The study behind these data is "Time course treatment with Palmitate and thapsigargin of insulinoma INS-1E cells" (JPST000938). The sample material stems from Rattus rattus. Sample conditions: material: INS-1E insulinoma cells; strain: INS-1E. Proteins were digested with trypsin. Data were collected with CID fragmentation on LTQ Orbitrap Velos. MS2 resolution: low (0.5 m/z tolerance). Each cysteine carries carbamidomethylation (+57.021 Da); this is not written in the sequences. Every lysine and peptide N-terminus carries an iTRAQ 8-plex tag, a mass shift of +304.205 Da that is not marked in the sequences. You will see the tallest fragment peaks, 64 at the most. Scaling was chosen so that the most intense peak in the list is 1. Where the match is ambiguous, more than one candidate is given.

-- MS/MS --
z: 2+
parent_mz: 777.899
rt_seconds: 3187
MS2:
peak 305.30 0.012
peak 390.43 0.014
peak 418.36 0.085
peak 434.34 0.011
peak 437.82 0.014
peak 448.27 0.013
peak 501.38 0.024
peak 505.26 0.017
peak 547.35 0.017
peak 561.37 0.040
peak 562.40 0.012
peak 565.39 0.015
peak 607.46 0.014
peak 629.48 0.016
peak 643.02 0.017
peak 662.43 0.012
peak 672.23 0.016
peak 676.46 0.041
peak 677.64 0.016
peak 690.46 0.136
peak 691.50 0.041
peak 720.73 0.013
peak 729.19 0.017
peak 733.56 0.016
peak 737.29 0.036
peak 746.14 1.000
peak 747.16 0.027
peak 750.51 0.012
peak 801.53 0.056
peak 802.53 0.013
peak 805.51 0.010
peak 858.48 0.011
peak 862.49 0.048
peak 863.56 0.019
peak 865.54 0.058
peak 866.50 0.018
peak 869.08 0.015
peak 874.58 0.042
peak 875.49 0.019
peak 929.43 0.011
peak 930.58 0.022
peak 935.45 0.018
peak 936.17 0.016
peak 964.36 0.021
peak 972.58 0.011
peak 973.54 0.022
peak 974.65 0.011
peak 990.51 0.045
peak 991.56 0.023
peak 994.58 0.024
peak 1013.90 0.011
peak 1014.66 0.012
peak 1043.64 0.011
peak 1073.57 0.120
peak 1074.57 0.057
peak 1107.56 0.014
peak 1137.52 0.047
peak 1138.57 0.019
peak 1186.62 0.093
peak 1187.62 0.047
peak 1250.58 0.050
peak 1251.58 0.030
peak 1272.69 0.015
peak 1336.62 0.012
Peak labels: 690.46 y5 | 418.36 b1 | 865.54 b5 | 1250.58 b8-NH3 | 862.49 y7 | 1137.52 y9 | 990.51 y8 | 691.50 y5 13C | 676.46 b3-NH3 | 561.37 y4 | 1251.58 b8-NH3 13C | 994.58 b6 | 991.56 y8 13C | 973.54 y8-NH3 | 863.56 y7 13C | 1138.57 y9 13C | 866.50 b5 13C | 677.64 b3-NH3 13C | 562.40 y4 13C | 974.65 y8-NH3 13C
Candidates:
1. LM(+15.99)QGDEICLR, probability 99%
PTMs: oxidation on M2
Molecular formula: C57[13C]7H111N18[15N]O21S2
Theoretical neutral mass: 1553.7849 Da
Intensity explained: 28%
Cleavages seen: 5 of 9
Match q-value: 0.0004
Protein match: Regulator of nonsense transcripts 1 (Upf1, A0A0U1RS25)
Position in protein: 362-371
Precursor neutral mass: 1553.783 Da
Order not fixed by the main ion series: G4-D5, I7-R10